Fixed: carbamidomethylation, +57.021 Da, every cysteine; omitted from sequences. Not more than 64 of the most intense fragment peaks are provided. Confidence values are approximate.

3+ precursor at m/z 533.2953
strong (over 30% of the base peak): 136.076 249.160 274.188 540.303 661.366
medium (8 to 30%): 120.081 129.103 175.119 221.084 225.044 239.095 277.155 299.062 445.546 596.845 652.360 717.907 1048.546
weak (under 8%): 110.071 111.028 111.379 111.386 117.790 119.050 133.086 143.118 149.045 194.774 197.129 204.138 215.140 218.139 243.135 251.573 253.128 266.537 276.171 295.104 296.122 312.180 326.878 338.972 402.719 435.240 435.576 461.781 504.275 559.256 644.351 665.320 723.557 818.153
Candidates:
1. YIEIFKSSRAEVR	almost certain
Chemical formula: C72H116N20O21; Theoretical neutral mass: 1596.8624 Da; Precursor mass error: +1.0 ppm; Bonds covered: 7 of 12
Fragment annotation:
175.119 y1
274.188 y2
402.719 y7^2
540.303 y9^2
596.845 y10^2
661.366 y11^2
717.907 y12^2
277.155 b2
652.360 y11-H2O^2
249.160 a2
215.140 internal IE-CO
243.135 internal IE
276.171 internal FK
120.081 imm F
136.076 imm Y

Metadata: Species sampled: Homo sapiens. Proteolytic enzyme: trypsin. Fragmentation technique: HCD.